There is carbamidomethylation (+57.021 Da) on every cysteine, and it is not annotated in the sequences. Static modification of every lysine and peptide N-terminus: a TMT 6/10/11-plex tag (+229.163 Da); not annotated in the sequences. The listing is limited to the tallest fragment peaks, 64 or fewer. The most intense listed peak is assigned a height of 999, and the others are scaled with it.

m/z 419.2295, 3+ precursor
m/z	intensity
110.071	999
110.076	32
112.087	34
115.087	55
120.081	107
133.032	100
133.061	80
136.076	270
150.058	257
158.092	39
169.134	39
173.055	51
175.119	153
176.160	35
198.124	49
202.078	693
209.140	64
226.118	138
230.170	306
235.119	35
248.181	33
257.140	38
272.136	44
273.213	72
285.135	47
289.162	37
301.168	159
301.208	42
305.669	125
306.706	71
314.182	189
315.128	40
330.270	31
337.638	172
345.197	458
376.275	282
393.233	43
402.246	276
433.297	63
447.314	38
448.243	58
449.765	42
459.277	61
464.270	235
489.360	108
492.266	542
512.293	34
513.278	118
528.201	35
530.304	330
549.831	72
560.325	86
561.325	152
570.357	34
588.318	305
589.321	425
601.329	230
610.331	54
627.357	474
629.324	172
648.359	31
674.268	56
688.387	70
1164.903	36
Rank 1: DFHPQLNR [0.99]
PTMs: only the fixed ones
Formula: C53[13C]4H87N16[15N]O15
Precursor mass error: -0.4 ppm
Intensity explained: 55%
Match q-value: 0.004
Ion assignments:
175.119	y1
289.162	y2
402.246	y3
530.304	y4
627.357	y5
314.182	y5^2+
345.197	b1
492.266	b2
629.324	b3
158.092	y1-NH3
272.136	y2-NH3
512.293	y4-H2O
513.278	y4-NH3
257.140	y4-NH3^2+
610.331	y5-NH3
305.669	y5-NH3^2+
464.270	a2
601.329	a3
198.124	int PQ-CO
226.118	int PQ
235.119	int HP
285.135	int FH
110.071	immonium H
112.087	immonium R-NH3
120.081	immonium F
230.170	tag ion

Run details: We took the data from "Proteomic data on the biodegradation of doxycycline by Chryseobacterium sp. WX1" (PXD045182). Organism: Chryseobacterium sp. P567. Experimental condition: strain: WX1; material: cells; time: 24 h; medium: doxycycline degradation medium. Peptides were generated by digestion with trypsin. Instrument: Orbitrap Exploris 480; fragmentation: HCD.